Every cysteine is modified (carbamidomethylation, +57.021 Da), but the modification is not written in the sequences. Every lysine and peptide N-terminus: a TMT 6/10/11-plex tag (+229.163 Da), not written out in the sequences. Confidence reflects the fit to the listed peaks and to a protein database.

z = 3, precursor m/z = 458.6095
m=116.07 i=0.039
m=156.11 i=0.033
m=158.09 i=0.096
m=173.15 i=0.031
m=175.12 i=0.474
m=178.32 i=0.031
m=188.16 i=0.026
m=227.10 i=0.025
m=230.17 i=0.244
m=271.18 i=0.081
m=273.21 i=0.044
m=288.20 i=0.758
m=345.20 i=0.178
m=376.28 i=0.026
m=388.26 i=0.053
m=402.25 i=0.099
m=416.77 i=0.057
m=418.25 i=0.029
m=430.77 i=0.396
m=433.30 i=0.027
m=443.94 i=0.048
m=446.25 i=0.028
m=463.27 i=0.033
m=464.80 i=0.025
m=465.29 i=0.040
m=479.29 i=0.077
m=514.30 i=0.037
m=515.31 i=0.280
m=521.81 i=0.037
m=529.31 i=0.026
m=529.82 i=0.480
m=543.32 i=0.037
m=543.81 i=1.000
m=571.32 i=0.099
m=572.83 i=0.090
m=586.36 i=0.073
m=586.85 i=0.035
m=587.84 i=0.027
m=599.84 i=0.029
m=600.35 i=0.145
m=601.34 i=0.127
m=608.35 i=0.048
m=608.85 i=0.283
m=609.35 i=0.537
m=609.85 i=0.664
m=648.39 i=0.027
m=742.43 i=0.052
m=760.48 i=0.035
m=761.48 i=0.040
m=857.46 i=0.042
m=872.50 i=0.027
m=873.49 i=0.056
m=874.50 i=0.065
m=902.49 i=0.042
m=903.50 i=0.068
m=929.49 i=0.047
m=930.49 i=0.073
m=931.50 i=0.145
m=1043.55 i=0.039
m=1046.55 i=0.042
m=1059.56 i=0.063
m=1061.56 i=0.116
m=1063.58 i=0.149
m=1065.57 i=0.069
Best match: DTKGPEIR
How sure: 99%
PTMs: only the fixed ones
Chemical formula: C54[13C]8H106N14[15N]2O18
Calculated monoisotopic mass: 1372.8080 Da
Precursor mass error: -1.0 ppm
Cleavages seen: 7 of 7
Neutral mass: 1372.807 Da
Peptide ends: one end was not made by the enzyme
Order not shown by the fragments: none
Peak labels: [(543.81, "b6++"), (288.20, "y2"), (175.12, "y1"), (430.77, "b4++"), (515.31, "y7++"), (230.17, "whole tag"), (345.20, "b1"), (402.25, "b3++"), (571.32, "y5"), (158.09, "y1-NH3"), (271.18, "y2-NH3"), (479.29, "b5++"), (514.30, "y4"), (418.25, "a2"), (446.25, "b2"), (227.10, "PE internal"), (464.80, "y6++")]

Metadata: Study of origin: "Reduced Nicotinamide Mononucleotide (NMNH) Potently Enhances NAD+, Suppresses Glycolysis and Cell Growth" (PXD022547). Sample source (organism): Homo sapiens. The sample: material: cultured cells. The digestion used trypsin. Data were collected with HCD fragmentation on Orbitrap Fusion Lumos.